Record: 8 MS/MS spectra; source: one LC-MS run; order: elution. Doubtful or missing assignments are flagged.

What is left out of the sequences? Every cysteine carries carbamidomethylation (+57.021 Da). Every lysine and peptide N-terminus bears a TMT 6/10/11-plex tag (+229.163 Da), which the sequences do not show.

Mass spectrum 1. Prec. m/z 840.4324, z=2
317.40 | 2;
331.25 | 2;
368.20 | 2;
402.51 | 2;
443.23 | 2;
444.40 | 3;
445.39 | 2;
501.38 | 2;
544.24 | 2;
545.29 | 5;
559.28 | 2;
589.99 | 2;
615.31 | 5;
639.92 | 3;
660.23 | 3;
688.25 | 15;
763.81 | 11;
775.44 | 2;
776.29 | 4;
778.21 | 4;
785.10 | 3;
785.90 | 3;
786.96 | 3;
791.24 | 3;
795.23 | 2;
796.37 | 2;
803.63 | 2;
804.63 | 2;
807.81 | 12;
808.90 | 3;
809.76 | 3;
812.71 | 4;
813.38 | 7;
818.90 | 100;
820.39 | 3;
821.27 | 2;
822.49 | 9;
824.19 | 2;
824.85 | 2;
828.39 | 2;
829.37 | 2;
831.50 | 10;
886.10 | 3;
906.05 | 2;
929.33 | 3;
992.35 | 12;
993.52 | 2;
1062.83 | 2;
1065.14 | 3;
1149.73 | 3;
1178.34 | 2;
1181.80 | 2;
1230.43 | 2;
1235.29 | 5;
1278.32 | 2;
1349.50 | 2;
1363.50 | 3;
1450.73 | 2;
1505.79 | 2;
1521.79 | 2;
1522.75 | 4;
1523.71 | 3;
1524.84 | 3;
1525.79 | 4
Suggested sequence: SQGGEP(+15.99)TYNVAVGR
Posterior probability: 0.70
Other possibilities: none of these, 0.30
Observed mass: 1678.850 Da
Fragment matches:
mz,ion
331.25,y3
501.38,y5
559.28,b4
615.31,y6
660.23,a5
688.25,b5
778.21,y7
831.50,prec-H2O^2+
992.35,y9
993.52,y9 M+1
1235.29,y12
1349.50,b11
1363.50,y13

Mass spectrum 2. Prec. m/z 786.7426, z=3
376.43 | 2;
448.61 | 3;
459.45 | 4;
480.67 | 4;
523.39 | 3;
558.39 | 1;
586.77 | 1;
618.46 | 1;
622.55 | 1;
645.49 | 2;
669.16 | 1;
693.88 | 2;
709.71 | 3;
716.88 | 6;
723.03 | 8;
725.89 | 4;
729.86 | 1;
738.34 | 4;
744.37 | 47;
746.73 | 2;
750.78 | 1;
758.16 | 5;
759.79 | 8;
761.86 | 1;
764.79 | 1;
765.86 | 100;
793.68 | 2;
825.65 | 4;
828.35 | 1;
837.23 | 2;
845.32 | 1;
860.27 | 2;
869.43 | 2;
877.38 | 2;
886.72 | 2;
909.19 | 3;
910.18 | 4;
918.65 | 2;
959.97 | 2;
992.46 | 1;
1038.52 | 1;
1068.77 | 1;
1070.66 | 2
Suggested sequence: TIRPMDM(+31.99)ETIEASVM(+15.99)K
Posterior probability: 0.50
Other possibilities: TIRPM(+31.99)DMETIEASVM(+15.99)K, 0.35; none of these, 0.15
The fragments leave the site open.
From protein: Pyruvate dehydrogenase E1 component subunit beta, mitochondrial (PDHB, P11177); Protein positions: 270-285; Observed mass: 2357.206 Da
Fragment matches for the first candidate:
mz,ion
523.39,y2
765.86,y11^2+
825.65,b12^2+

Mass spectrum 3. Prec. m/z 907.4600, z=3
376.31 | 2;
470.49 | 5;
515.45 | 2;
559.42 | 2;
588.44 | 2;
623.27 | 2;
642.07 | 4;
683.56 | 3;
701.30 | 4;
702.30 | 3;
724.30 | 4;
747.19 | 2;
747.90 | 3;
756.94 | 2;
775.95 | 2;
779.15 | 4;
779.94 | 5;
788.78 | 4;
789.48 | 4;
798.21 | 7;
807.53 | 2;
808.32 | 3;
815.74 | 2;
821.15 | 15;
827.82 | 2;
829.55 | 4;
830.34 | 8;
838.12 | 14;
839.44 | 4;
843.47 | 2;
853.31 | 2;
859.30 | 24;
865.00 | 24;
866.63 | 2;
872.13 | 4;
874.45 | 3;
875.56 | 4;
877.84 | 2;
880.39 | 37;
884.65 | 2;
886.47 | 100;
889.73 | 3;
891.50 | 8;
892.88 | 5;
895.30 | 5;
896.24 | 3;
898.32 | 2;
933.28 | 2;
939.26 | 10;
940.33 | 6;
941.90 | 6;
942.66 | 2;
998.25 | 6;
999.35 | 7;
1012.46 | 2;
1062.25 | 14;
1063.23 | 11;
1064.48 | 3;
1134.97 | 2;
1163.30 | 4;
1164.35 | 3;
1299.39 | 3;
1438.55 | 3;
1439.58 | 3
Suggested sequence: EQTLHTPVMM(+31.99)QTPQLTSTIM(+15.99)R
Posterior probability: 0.20
Other possibilities: EQTLHTPVM(+31.99)MQTPQLTSTIM(+15.99)R, 0.20; none of these, 0.60
The fragments leave the site open.
Observed mass: 2719.358 Da
Fragment matches for the first candidate:
mz,ion
701.30,b4
724.30,y6
779.15,b11^2+
838.12,b5
891.50,y15^2+
939.26,b6
940.33,b6 M+1
941.90,y16^2+
1062.25,y9
1063.23,y9 M+1
1163.30,y10
1164.35,y10 M+1

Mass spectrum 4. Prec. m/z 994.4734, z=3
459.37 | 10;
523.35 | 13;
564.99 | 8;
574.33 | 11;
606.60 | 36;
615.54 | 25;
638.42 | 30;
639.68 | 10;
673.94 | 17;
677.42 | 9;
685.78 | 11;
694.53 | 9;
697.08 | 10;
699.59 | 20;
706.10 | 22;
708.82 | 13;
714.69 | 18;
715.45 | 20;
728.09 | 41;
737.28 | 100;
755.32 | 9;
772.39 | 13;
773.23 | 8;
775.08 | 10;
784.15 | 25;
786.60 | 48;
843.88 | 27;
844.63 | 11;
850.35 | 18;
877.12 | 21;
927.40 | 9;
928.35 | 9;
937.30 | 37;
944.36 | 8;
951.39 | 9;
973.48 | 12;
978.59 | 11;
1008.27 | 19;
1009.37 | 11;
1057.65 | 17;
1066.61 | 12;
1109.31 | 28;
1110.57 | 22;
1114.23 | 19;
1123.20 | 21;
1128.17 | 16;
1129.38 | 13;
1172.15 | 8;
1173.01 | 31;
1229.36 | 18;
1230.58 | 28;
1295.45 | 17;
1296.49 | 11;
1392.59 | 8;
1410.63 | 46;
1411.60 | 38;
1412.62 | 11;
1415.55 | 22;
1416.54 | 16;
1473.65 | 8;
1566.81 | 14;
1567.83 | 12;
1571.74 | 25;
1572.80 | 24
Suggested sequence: HTQENCETWGVN(+0.98)GETGTLVDM(+15.99)K
Posterior probability: 0.85
Other possibilities: HTQEN(+0.98)CETWGVNGETGTLVDM(+15.99)K, 0.05
The fragments leave the site open.
Modified residues: deamidation on N12 and oxidation on M21; Elemental formula: C119[13C]8H199N31[15N]2O45S2; Theoretical neutral mass: 2980.3948 Da; Bonds covered: 13 of 21; From protein: T-complex protein 1 subunit gamma (CCT3, P49368); Protein positions: 470-491; Observed mass: 2980.398 Da
Fragment matches for the first candidate:
mz,ion
523.35,y2
564.99,b7^2+
615.54,b8^2+
638.42,y3
706.10,y11^2+
737.28,y4
755.32,y12^2+
784.15,y13^2+
786.60,b11^2+
843.88,b12^2+
850.35,y5
877.12,y14^2+
927.40,y15^2+
937.30,b14^2+
951.39,y6
978.59,b15-H2O^2+
1008.27,y7
1009.37,y7 M+1
1057.65,b17-H2O^2+
1066.61,b17^2+
1109.31,y8
1123.20,b18^2+
1173.01,b19^2+
1229.36,b8
1295.45,y10
1296.49,y10 M+1
1392.59,y11-H2O
1410.63,y11
1411.60,y11 M+1
1415.55,b9
1416.54,b9 M+1
1566.81,y13
1567.83,y13 M+1
1571.74,b11
1572.80,b11 M+1

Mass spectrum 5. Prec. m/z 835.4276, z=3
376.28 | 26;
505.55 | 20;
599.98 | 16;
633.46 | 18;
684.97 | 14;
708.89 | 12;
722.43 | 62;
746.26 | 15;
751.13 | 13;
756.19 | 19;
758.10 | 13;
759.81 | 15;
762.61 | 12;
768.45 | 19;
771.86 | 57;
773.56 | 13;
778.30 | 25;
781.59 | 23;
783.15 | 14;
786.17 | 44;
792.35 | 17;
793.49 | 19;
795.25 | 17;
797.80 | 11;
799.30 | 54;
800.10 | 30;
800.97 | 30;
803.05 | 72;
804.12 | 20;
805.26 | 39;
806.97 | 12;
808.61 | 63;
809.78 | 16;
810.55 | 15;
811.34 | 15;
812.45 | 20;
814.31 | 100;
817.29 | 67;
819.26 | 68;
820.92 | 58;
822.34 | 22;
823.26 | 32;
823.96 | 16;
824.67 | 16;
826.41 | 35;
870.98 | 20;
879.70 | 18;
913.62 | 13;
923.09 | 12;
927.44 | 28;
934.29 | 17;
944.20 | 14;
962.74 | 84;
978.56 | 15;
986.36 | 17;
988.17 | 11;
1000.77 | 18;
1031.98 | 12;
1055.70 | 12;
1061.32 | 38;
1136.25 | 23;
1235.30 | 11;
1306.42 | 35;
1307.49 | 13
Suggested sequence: TSDACGLSDVAHVESLQEK
Posterior probability: 0.99
Modified residues: only the fixed ones; Elemental formula: C99[13C]8H176N26[15N]2O38S; Theoretical neutral mass: 2503.2630 Da; Bonds covered: 10 of 18; From protein: COUP transcription factor 2 (NR2F2, P24468); Protein positions: 322-340; Observed mass: 2503.261 Da
Fragment matches:
mz,ion
376.28,y1
684.97,y10^2+
722.43,b12^2+
746.26,y4
771.86,b13^2+
786.17,y12^2+
870.98,y14^2+ or b15-H2O^2+
879.70,b15^2+
927.44,b16-H2O^2+
934.29,b7
986.36,y16^2+
1000.77,b17^2+
1061.32,y7
1136.25,b9
1235.30,b10
1306.42,b11
1307.49,b11 M+1

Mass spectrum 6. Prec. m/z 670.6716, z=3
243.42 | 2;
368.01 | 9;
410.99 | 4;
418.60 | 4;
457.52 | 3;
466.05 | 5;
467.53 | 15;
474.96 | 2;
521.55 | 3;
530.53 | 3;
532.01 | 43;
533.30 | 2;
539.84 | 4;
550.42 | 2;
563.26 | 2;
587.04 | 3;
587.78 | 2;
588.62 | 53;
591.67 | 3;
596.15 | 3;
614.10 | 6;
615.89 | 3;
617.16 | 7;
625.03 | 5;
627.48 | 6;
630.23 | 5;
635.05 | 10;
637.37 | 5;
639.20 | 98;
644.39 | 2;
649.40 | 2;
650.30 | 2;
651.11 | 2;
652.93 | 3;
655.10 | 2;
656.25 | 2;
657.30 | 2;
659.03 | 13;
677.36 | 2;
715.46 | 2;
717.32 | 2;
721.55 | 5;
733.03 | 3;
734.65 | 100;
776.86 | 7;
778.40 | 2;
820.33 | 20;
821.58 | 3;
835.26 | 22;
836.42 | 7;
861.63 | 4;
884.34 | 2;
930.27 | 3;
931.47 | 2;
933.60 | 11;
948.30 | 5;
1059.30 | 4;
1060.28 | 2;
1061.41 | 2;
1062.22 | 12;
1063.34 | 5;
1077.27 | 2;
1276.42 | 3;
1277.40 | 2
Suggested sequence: SSSDDVIELTPSNFNR
Posterior probability: 0.99
Modified residues: only the fixed ones; Elemental formula: C82[13C]4H137N22[15N]O32; Theoretical neutral mass: 2008.9905 Da; Bonds covered: 7 of 15; From protein: Protein disulfide-isomerase A6 (PDIA6, Q15084); Protein positions: 22-37; Observed mass: 2008.993 Da
Fragment matches:
mz,ion
368.01,y6^2+
467.53,b7^2+
532.01,b8^2+
588.62,b9^2+
596.15,y10^2+
637.37,y5
639.20,b10^2+
734.65,y6
820.33,b6
835.26,y7
836.42,y7 M+1
861.63,b14^2+
933.60,b7
948.30,y8
1062.22,b8
1063.34,b8 M+1

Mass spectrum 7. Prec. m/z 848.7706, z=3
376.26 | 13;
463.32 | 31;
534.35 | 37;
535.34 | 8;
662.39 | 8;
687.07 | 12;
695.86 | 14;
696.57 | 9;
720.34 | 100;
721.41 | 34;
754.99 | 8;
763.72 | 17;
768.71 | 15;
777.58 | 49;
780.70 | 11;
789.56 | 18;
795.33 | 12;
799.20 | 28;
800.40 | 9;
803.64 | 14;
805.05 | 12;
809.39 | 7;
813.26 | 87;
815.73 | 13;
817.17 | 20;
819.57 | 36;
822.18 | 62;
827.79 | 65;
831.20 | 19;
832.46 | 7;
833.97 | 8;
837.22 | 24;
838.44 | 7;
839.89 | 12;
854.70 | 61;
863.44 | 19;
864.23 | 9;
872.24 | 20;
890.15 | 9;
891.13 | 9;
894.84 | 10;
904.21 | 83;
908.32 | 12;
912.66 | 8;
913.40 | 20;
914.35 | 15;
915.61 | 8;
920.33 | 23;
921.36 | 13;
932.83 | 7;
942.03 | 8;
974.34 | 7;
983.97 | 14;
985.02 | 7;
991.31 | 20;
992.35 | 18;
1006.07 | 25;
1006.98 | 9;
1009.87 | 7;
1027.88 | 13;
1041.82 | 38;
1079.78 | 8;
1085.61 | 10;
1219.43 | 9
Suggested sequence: LFTAHN(+0.98)NM(+15.99)TNYATVWASK
Posterior probability: 0.55
Other possibilities: LFTAHNN(+0.98)M(+15.99)TNYATVWASK, 0.30; LFTAHNNM(+15.99)TN(+0.98)YATVWASK, 0.15
The fragments leave the site open.
From protein: ATP-dependent RNA helicase A (DHX9, Q08211); Protein positions: 738-755; Observed mass: 2543.290 Da
Fragment matches for the first candidate:
mz,ion
376.26,y1
463.32,y2
534.35,y3
535.34,y3 M+1
662.39,b4
695.86,b10^2+
720.34,y4
721.41,y4 M+1
777.58,b11^2+
799.20,b5
800.40,b5 M+1
813.26,b12^2+
815.73,y12^2+
819.57,y5
863.44,b13^2+
913.40,b14^2+
920.33,y6
921.36,y6 M+1
932.83,y14-H2O^2+
942.03,y14^2+
974.34,y7-NH3
991.31,y7
1006.07,b15^2+
1027.88,y16^2+
1041.82,b16^2+

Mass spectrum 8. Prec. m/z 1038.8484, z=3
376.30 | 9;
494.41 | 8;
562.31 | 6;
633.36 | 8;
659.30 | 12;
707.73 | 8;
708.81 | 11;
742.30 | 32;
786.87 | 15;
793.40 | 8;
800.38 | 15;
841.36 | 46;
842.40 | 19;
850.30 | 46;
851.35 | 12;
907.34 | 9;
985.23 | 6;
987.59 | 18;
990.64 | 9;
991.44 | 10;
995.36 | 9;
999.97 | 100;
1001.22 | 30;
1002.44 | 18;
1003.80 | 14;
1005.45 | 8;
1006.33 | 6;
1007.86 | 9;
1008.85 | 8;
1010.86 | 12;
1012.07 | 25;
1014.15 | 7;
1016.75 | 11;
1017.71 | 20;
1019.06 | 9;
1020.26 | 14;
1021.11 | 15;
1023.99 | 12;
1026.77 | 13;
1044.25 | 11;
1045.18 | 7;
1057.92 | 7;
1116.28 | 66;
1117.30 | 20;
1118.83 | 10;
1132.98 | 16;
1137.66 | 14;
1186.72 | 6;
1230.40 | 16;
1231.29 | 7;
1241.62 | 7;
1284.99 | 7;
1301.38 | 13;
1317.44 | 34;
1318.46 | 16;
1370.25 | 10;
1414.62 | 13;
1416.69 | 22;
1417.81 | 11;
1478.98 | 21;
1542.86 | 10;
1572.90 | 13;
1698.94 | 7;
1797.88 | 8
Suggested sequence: DSGGPVVCN(+0.98)GQLQGVVSWGHGCAWK
Posterior probability: 0.98
Modified residues: deamidation on N9; Elemental formula: C130[13C]8H210N36[15N]2O40S2; Theoretical neutral mass: 3113.5217 Da; Bonds covered: 19 of 24; From protein: Trypsin-3 (PRSS3, P35030); Protein positions: 256-280; Observed mass: 3113.523 Da
Fragment matches:
mz,ion
376.30,y1
494.41,y6^2+
562.31,y2
633.36,y3
659.30,y9^2+
707.73,b12^2+
708.81,y10^2+
742.30,b6
786.87,y12^2+
793.40,y4
800.38,b14^2+
841.36,b7
842.40,b7 M+1
850.30,y5
851.35,y5 M+1
907.34,y14^2+
987.59,y6
999.97,y16^2+
1001.22,b8
1044.25,y7
1045.18,y7 M+1
1057.92,y17^2+
1116.28,b9
1117.30,b9 M+1
1132.98,b20^2+
1137.66,y18^2+
1186.72,y19^2+
1230.40,y8
1231.29,y8 M+1
1241.62,b22^2+
1284.99,y21^2+
1301.38,b11
1317.44,y9
1318.46,y9 M+1
1370.25,b24^2+
1414.62,b12
1416.69,y10
1417.81,y10 M+1
1542.86,b13
1572.90,y12
1698.94,b15
1797.88,b16

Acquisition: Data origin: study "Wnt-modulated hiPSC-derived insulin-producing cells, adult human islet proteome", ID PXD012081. Sample source (organism): Homo sapiens. Cells and islets lysed, FASP digestion, TMT 11-plex labelling, offline basic pH reversed-phase fractionation into 12 fractions; nanoLC (Accucore C18, 2.5 h gradient) on Orbitrap Fusion with multi-notch SPS-MS3 quantification. Sample conditions: run type: fraction series; material: hiPSC-derived pancreatic endocrine cells and adult pancreatic islets (mixed in TMT pool); extract: basic pH reversed-phase peptide fraction. The enzyme used for digestion was trypsin. Fragmentation was carried out by CID, with Orbitrap Fusion as the instrument. The fragment scans are low resolution (about ±0.5 m/z).